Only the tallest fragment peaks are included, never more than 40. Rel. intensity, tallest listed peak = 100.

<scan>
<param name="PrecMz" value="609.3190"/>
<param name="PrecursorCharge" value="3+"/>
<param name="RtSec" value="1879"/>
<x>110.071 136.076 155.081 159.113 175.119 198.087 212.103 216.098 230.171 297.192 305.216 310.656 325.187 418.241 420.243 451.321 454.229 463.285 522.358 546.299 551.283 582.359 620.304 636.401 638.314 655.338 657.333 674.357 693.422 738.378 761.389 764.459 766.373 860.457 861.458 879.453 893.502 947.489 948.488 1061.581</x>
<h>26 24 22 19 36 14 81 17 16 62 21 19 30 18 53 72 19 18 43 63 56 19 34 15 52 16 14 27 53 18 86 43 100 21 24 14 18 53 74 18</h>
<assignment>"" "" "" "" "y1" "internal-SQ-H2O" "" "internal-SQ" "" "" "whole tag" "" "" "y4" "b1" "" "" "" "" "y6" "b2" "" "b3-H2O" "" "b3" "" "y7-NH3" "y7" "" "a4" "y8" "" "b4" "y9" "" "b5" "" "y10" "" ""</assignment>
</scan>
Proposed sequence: (+304.21)-DMSQISVSQGAGVSR [99%]
Precursor mass error: +1.5 ppm
Intensity explained: 49%
Bonds covered: 11 of 14
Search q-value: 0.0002
Source protein: Nuclear factor of activated T-cells, cytoplasmic 3 (NFATC3, Q12968)
Precursor neutral mass: 1824.935 Da
Stretches of unproven order: G10-A11, G12-S14

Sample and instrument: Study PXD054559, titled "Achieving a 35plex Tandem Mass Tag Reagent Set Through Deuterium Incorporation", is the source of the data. The specimen is from Homo sapiens. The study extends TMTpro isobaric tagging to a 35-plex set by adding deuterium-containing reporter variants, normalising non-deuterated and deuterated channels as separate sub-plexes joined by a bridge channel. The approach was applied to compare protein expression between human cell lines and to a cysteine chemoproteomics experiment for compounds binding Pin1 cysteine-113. The peptides result from digestion with trypsin. Fragment ions were generated by HCD.